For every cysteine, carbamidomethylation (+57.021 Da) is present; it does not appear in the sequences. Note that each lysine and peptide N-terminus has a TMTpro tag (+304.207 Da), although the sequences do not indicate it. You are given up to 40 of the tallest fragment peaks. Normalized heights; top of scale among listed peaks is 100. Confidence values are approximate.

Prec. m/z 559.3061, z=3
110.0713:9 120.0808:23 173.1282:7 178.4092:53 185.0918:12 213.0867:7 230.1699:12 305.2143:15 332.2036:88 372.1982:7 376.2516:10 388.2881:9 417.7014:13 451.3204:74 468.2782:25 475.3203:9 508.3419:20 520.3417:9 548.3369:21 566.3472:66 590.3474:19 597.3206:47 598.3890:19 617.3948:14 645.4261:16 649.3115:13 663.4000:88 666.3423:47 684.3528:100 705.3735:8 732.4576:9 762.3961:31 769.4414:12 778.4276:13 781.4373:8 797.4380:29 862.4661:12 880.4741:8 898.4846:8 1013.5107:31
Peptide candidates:
1. YESLTDPS[Formyl]K 90%
Modified residues: formylation on S8 | Chemical formula: C62[13C]14H120N12[15N]4O25 | Theoretical neutral mass: 1674.8962 Da | Share of listed intensity explained: 68% | Backbone bonds with an ion: 8 of 8 | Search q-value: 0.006 | Precursor neutral mass: 1674.896 Da
Identified fragments: 185.0918 (internal-DP-CO), 213.0867 (internal-DP), 305.2143 (whole tag), 332.2036 (y(3)(2+)), 451.3204 (y(1)), 468.2782 (b(1)), 548.3369 (y(2)-H2O), 566.3472 (y(2)), 597.3206 (b(2)), 663.4000 (y(3)), 666.3423 (b(3)-H2O), 684.3528 (b(3)), 769.4414 (a(4)), 778.4276 (y(4)), 797.4380 (b(4)), 880.4741 (b(5)-H2O), 898.4846 (b(5)), 1013.5107 (b(6))

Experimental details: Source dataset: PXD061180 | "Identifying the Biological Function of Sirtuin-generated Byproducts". In terms of species, the sample is from Homo sapiens. Sample details: strain: HCT116; material: cell lysate; extract: soluble fraction after 48-58 °C heat gradient; multiplexed treatments: water control, O-acetyl-ADP-ribose, ADP-ribose, nicotinamide, NAD, AMP (1 mM each). Digested with trypsin. How were the spectra acquired? On Orbitrap Fusion Lumos, using HCD.